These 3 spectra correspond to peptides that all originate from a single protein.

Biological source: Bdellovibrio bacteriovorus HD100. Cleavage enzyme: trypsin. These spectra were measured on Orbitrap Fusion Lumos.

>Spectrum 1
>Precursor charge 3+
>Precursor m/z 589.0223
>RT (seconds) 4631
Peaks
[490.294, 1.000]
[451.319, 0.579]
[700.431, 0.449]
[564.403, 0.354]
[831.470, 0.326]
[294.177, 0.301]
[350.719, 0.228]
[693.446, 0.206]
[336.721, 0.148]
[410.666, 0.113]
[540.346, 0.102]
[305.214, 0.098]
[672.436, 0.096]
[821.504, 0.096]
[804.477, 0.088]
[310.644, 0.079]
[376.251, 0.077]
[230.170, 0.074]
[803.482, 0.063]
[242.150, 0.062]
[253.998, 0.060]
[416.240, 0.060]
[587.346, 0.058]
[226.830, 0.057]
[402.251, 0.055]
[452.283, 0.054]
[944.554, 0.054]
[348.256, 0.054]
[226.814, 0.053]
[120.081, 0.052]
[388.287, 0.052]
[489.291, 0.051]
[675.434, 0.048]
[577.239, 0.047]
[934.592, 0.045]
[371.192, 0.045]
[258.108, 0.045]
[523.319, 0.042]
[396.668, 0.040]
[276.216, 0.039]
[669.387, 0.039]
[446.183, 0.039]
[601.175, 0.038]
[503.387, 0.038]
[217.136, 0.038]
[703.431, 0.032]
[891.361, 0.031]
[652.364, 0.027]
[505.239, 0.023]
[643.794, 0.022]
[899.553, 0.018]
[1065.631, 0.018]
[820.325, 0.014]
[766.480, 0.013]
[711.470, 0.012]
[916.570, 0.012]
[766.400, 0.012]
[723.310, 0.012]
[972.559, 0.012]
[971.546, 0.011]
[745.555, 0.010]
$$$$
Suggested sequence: [TMTpro]-ANPLMLQEIK[TMTpro] (99%)
Fragment annotation: y1+ (451.32); y2+ (564.40); y3+ (693.45); y4+ (821.50); y5+ (934.59); y6+ (1065.63); b1+ (376.25); b2+ (490.29); b3+ (587.35); b4+ (700.43); b5+ (831.47); b6+ (944.55); y3-H2O+ (675.43); y4-NH3+ (804.48); y4-H2O++ (402.25); y5-H2O+ (916.57); a1+ (348.26); a4+ (672.44); int(LQ) (242.15); int(QE) (258.11); int(LQE) (371.19); whole tag (305.21)

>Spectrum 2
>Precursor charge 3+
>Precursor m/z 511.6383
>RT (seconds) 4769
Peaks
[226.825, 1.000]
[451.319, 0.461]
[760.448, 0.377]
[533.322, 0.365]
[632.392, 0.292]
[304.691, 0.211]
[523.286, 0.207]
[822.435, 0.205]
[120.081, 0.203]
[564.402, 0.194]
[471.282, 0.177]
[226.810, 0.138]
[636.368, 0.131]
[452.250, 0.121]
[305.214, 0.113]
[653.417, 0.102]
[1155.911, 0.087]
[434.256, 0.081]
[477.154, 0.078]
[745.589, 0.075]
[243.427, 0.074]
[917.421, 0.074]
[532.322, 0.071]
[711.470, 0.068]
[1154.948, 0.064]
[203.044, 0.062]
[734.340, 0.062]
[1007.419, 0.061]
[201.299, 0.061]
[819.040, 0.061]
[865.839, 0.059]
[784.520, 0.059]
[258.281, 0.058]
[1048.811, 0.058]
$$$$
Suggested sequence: [TMTpro]-M[Oxidation]AIADFLK[TMTpro] (99%)
Fragment annotation: y1+ (451.32); y2+ (564.40); y3+ (711.47); b1+ (452.25); b2+ (523.29); b3+ (636.37); b5+ (822.44); y7-H2O++ (532.32); imm(F) (120.08); whole tag (305.21)

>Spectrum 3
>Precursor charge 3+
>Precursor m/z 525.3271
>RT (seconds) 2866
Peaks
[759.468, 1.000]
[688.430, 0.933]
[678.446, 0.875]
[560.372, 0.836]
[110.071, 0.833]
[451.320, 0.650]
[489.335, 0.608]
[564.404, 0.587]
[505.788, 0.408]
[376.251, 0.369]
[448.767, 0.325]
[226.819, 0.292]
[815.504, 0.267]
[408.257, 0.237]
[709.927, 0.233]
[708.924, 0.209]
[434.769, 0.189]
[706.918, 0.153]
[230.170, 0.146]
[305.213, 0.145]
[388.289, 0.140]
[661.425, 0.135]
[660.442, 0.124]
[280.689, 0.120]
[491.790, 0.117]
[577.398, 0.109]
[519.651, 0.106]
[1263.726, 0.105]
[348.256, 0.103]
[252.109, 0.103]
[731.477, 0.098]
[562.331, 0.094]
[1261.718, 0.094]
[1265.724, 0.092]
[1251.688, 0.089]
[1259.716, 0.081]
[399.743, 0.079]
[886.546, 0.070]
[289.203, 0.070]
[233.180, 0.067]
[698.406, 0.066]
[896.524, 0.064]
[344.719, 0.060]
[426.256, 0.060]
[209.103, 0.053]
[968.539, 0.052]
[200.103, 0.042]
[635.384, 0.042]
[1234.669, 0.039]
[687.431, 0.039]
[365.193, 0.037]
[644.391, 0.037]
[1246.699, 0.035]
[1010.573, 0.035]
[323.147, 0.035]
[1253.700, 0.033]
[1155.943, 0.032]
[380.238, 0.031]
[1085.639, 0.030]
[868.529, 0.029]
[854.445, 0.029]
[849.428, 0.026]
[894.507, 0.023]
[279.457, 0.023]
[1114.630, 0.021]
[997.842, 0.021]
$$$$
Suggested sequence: [TMTpro]-ALAQAHNLK[TMTpro] (99%)
Fragment annotation: y1+ (451.32); y2+ (564.40); y3+ (678.45); y4+ (815.50); y4++ (408.26); y5+ (886.55); y7+ (1085.64); b1+ (376.25); b2+ (489.34); b3+ (560.37); b4+ (688.43); b5+ (759.47); b6+ (896.52); b6++ (448.77); b7+ (1010.57); b7++ (505.79); b8++ (562.33); y3-NH3+ (661.43); y4-NH3++ (399.74); a1+ (348.26); a5+ (731.48); a6+ (868.53); precursor-NH3+++ (519.65); int(AQ) (200.10); int(AH) (209.10); int(HN) (252.11); int(AHN) (323.15); int(HNL) (365.19); imm(H) (110.07); whole tag (305.21)

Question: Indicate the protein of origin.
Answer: Methionyl-tRNA formyltransferase (fmt, Q6MJL7).

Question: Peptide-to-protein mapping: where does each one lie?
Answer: ALAQAHNLK (54-62), ANPLMLQEIK (71-80), MAIADFLK (299-306).

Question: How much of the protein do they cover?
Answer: Residues covered: 27; residues in the protein: 318; coverage: 8%.